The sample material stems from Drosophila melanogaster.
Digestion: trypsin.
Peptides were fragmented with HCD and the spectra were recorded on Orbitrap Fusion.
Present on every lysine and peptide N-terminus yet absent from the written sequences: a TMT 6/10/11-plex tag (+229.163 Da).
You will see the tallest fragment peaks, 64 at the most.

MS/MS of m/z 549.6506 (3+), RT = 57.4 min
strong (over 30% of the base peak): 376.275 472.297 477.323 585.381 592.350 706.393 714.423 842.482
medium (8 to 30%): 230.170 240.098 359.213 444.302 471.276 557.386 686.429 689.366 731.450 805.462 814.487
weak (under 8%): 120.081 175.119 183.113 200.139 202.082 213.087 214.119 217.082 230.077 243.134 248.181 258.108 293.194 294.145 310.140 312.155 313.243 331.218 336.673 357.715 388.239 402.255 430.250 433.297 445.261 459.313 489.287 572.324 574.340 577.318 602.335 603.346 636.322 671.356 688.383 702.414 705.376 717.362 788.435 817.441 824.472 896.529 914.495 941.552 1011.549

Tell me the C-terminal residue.
Lysine [K].

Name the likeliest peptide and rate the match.
ELLEQVNDTK
Est. probability: 0.99

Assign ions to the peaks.
b3 585.38, b4 714.42, b2 472.30, b5 842.48, y2 477.32, y4 706.39, y1 376.28, y3 592.35, tag ion 230.17, b1 359.21, y4-NH3 689.37, a5 814.49, a4 686.43, y5 805.46, a3 557.39, a2 444.30, internal EQ-H2O 240.10, y3-H2O 574.34, y4-H2O 688.38, y5-NH3 788.44, internal ND 230.08, y2-H2O 459.31, a1 331.22, b6 941.55, internal EQ 258.11, b5-H2O 824.47, y9(3+) 430.25, internal DT 217.08, internal VN 214.12, internal LE 243.13, internal ND-CO 202.08